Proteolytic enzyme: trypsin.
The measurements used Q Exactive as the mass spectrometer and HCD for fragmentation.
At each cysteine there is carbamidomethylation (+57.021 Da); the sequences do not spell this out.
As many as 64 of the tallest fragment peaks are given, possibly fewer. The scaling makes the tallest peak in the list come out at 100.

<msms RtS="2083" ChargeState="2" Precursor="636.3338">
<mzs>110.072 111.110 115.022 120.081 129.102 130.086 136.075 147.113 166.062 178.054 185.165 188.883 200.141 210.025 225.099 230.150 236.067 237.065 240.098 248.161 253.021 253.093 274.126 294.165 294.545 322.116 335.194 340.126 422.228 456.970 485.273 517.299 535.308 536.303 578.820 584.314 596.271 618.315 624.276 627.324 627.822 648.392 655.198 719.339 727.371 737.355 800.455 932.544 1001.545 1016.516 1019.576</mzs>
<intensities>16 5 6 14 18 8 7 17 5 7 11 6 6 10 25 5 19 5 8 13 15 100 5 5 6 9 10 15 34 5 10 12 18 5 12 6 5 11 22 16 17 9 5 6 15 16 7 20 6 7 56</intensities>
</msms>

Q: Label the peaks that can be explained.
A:
147.11: y1
248.16: y2
335.19: y3
422.23: y4
535.31: y5
648.39: y6
932.54: y9
1019.58: y10
578.82: y11^2+
253.09: b2
340.13: b3
624.28: b6
737.36: b7
129.10: y1-H2O
130.09: y1-NH3
230.15: y2-H2O
517.30: y5-H2O
322.12: b3-H2O
225.10: a2
627.32: precursor-H2O^2+
627.82: precursor-NH3^2+
110.07: imm. H

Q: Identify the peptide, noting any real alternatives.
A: DHSGNILISSTK
Est. probability: 0.99

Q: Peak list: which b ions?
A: b2, b3, b6 and b7.

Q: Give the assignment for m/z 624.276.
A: For m/z 624.276, the assignment is b6: the first 6 residues (DHSGNI), charge 1+.

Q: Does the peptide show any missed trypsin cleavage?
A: It has none.

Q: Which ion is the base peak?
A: Ion: b2. m/z: 253.093. Corresponds to the first 2 residues (DH), charge 1+.